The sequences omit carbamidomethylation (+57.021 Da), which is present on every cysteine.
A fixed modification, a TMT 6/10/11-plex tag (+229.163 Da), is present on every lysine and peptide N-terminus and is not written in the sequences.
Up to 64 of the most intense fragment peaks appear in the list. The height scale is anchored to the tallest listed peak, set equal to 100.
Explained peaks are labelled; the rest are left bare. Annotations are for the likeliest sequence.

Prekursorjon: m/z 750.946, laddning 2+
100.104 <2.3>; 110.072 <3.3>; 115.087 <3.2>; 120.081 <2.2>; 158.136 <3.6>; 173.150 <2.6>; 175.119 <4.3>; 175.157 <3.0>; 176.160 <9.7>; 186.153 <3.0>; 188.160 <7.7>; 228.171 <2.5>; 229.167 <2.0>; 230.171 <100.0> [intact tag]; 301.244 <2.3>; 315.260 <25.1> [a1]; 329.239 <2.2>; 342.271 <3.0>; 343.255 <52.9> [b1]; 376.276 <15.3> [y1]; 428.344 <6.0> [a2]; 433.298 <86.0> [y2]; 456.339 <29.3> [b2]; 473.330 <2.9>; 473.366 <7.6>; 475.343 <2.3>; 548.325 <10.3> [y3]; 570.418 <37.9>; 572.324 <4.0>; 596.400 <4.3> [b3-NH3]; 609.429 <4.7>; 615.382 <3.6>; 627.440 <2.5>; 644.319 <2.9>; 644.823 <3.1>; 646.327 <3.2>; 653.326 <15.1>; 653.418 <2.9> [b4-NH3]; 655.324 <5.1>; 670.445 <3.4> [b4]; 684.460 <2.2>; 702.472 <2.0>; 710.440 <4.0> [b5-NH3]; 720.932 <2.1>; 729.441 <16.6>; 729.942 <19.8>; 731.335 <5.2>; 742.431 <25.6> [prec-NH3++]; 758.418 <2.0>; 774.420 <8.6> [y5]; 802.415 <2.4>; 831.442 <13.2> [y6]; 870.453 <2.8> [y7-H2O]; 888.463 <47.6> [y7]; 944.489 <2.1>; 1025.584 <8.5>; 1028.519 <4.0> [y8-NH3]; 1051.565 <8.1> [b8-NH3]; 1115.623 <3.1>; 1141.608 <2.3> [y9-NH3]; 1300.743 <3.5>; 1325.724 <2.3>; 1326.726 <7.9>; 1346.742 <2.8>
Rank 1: LLR(+0.98)GGPEDGK, 0.90
PTMs: citrullination on R3
Chemical formula: C60[13C]8H115N15[15N]2O20
Share of listed intensity explained: 66%
Bond coverage: 8 of 9
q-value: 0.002
Protein match: Striated muscle-specific serine/threonine-protein kinase (Speg, Q62407)
Location: 2079-2088
Taxon: Mus musculus
Observed mass: 1499.877 Da
Order not fixed by the main ion series: P6-E7

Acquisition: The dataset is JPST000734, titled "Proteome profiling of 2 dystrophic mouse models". Sampled organism(s): Mus musculus. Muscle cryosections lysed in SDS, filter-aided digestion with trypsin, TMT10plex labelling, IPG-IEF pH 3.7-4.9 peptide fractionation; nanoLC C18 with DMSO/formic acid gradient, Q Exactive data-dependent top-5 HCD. Experimental condition: strain: C57BL/6 background; material: tibialis anterior muscle; health: mixed: healthy and Duchenne muscular dystrophy models; multiplexed genotypes: wild type, mdx, mdx52 (3 mice each); fraction: IEF fraction 41. The digesting enzyme was trypsin. Fragment spectra were generated by HCD and measured on Q Exactive.